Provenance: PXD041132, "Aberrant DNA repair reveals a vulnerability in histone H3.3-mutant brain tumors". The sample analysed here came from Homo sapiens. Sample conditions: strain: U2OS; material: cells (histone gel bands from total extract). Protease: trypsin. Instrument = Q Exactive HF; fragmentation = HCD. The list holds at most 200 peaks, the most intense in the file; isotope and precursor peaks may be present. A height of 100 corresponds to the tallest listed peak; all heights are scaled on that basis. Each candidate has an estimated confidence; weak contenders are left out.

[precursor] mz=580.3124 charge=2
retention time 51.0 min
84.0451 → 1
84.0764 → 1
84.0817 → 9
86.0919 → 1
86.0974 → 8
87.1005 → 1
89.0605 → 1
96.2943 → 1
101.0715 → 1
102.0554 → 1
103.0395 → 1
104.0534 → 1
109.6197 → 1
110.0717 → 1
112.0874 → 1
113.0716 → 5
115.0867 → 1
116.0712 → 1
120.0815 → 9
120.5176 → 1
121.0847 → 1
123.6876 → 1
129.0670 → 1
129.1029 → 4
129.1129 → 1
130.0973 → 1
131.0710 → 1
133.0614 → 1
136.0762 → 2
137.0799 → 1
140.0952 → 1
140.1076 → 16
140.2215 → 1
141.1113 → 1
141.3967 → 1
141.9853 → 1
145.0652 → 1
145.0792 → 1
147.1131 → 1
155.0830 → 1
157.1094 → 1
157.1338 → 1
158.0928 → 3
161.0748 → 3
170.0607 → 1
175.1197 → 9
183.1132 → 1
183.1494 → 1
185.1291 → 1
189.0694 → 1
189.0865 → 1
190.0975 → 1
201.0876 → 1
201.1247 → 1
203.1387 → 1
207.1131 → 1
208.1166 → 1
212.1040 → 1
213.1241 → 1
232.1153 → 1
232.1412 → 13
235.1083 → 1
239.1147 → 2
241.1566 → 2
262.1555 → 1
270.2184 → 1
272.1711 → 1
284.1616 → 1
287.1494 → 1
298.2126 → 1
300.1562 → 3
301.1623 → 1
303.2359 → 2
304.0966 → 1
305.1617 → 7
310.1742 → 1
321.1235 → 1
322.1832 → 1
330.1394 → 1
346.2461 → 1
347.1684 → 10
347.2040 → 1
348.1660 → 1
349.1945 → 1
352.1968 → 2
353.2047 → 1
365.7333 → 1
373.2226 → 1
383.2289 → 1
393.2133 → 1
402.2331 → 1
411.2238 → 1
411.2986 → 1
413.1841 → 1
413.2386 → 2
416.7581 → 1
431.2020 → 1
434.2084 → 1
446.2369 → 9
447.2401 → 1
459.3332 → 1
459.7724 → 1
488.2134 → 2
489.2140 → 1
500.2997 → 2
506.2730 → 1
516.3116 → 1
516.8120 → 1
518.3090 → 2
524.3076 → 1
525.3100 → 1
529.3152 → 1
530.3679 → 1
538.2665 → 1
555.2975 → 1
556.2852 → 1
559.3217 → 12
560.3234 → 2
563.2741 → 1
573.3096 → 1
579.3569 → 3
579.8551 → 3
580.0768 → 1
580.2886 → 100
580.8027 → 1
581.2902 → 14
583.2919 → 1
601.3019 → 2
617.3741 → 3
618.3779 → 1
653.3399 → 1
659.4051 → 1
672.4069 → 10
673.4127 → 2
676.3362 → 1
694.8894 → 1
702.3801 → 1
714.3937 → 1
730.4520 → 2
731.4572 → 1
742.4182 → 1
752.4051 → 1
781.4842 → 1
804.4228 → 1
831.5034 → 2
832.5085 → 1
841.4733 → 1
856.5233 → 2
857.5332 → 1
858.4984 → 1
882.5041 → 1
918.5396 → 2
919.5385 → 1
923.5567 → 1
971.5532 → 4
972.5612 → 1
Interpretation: GMDK(prop)LIVDGR
Match confidence: strong
Molecular formula: C49H86N14O16S
Monoisotopic mass: 1158.6067 Da
Error: +3.1 ppm
Intensity explained: 30%
Backbone bonds with an ion: 8 of 9
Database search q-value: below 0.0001
From protein: T-complex protein 1 subunit eta (CCT7, Q99832)
Protein's organism: Homo sapiens
Residues the ladder does not order: G1-M2
Fragment matches:
* 175.12 = y1+
* 232.14 = y2+
* 347.17 = y3+
* 446.24 = y4+
* 559.32 = y5+
* 672.41 = y6+
* 856.52 = y7+
* 971.55 = y8+
* 189.07 = b2+
* 304.10 = b3+
* 488.21 = b4+
* 601.30 = b5+
* 714.39 = b6+
* 157.11 = y1-H2O+
* 158.09 = y1-NH3+
* 330.14 = y3-NH3+
* 583.29 = b5-H2O+
* 161.07 = a2+
* 573.31 = a5+
* 270.22 = K(prop)L-CO internal
* 298.21 = K(prop)L internal
* 300.16 = DK(prop) internal
* 411.30 = K(prop)LI internal
* 413.24 = DK(prop)L internal
* 86.10 = imm. L/I
* 104.05 = imm. M
* 112.09 = imm. R-NH3
* 129.11 = imm. R
* 87.10 = imm. L/I iso1
* 301.16 = DK(prop) internal iso1
* 447.24 = y4+ iso1
* 489.21 = b4+ iso1
* 560.32 = y5+ iso1
* 673.41 = y6+ iso1
* 857.53 = y7+ iso1
* 972.56 = y8+ iso1